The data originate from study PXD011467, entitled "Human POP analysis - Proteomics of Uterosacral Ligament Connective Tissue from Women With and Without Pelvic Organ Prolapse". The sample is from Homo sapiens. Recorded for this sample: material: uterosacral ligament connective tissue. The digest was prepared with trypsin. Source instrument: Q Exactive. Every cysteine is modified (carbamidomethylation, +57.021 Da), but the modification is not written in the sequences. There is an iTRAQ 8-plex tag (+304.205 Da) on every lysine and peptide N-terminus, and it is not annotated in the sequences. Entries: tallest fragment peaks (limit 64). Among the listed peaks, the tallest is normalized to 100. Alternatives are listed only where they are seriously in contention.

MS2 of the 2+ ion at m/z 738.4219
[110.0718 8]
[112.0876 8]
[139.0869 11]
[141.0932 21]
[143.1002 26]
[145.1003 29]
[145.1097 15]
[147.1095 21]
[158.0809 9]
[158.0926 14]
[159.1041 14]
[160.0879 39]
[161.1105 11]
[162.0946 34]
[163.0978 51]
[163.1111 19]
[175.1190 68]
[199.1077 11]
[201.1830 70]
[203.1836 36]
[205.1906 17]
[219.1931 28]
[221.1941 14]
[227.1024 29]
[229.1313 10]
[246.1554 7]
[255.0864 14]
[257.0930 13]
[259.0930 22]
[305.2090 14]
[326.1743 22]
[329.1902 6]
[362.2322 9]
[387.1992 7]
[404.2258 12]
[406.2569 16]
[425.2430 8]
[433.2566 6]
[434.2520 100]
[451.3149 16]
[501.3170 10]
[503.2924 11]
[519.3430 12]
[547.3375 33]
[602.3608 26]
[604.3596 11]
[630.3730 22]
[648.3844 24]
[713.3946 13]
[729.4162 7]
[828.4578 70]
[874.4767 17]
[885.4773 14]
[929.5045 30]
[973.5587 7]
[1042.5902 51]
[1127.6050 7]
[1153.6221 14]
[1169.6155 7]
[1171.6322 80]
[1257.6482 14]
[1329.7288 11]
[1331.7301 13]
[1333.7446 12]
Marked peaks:
175.12  y1 +R
246.16  y2 +A
404.23  y4 +SA
503.29  y5 +V
602.36  y6 +V
828.46  y8 +PQ[Deamidated]
929.50  y9 +T
1042.59  y10 +L
434.25  b1 +E
547.34  b2 +L
648.38  b3 +T
874.48  b5 +PQ[Deamidated]
973.56  b6 +V
158.09  y1-17
229.13  y2-17
387.20  y4-17
713.39  y7-18
630.37  b3-18
406.26  a1
519.34  a2
729.42  prec-18^2+
112.09  imm(R-17)
Likeliest peptide: ELTPQ[Deamidated]VVSAAR
How sure: 0.95
Other possibilities: none found
PTMs: deamidation on Q5
Theoretical neutral mass: 1474.8298 Da
Error: -0.4 ppm
Intensity explained: 40%
Backbone bonds with an ion: 8 of 10
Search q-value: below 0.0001
From protein: Vinculin (VCL, P18206)
Organism: Homo sapiens
Precursor neutral mass: 1474.829 Da
Residues the ladder does not order: P4-Q5, S8-A9